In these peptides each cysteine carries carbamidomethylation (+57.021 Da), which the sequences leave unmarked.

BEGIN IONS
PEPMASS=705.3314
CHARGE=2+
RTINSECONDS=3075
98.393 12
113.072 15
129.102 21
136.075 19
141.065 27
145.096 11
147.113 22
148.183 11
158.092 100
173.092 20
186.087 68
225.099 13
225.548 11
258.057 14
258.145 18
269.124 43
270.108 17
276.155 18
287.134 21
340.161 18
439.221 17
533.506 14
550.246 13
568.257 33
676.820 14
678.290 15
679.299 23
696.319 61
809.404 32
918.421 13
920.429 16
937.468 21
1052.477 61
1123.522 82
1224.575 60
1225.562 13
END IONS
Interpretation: NATADQIQEYEK (99%)
Modified residues: none; Theoretical neutral mass: 1408.6470 Da; Precursor error: +0.9 ppm; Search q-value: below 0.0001; Organism: Bacillus atrophaeus; Precursor neutral mass: 1408.648 Da; Order not shown by the fragments: N1-A2
Marked peaks: y1-H2O = 129.10, immonium Y = 136.08, internal AT-CO = 145.10, y1 = 147.11, a2 = 158.09, internal AT = 173.09, b2 = 186.09, y2-H2O = 258.15, b3-H2O = 269.12, b3-NH3 = 270.11, y2 = 276.16, b3 = 287.13, b4-H2O = 340.16, y3 = 439.22, y4-H2O = 550.25, y4 = 568.26, y5-NH3 = 679.30, y5 = 696.32, y6 = 809.40, y7-NH3 = 920.43, y7 = 937.47, y8 = 1052.48, y9 = 1123.52, y10 = 1224.58

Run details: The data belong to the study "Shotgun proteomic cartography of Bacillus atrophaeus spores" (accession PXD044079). The sample was taken from Bacillus atrophaeus ATCC 9372. Recorded for this sample: strain: ATCC 9372; material: spores; extract: SDS-PAGE single band, trypsin digest. The digestion used trypsin. Measured on Q Exactive HF.